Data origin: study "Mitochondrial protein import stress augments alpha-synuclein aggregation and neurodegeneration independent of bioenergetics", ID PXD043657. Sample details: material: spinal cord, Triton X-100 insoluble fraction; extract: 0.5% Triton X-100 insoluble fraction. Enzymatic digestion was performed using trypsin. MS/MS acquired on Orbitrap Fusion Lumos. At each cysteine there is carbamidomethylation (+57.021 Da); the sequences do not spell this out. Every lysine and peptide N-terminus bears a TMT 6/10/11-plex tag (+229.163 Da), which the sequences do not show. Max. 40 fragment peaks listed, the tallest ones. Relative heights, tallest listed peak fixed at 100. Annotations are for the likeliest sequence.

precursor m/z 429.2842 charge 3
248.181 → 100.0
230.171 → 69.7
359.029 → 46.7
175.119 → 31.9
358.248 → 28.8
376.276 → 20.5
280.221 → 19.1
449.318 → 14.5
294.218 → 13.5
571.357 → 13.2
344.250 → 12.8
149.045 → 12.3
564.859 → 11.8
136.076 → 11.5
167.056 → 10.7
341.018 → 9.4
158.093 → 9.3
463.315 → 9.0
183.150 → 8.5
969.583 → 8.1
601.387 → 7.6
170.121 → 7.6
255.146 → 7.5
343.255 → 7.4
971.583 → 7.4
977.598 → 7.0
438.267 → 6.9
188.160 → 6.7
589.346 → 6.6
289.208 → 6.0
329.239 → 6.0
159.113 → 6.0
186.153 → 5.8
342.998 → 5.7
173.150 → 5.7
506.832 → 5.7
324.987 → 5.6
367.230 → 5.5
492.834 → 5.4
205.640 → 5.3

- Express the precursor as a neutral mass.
  1284.831 Da = 3 × (m/z − 1.00728).

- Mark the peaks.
  175.119 [y1], 571.357 [y5], 294.218 [b1++], 358.248 [b2++], 463.315 [b4++], 506.832 [b5++], 158.093 [y1-NH3], 230.171 [cleaved tag]

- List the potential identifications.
  KQPISVR
P(correct): 0.99

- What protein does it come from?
  Tudor and KH domain-containing protein (Tdrkh, Q80VL1), residues 215 to 221.

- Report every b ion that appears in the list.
  b1, b2, b4 and b5.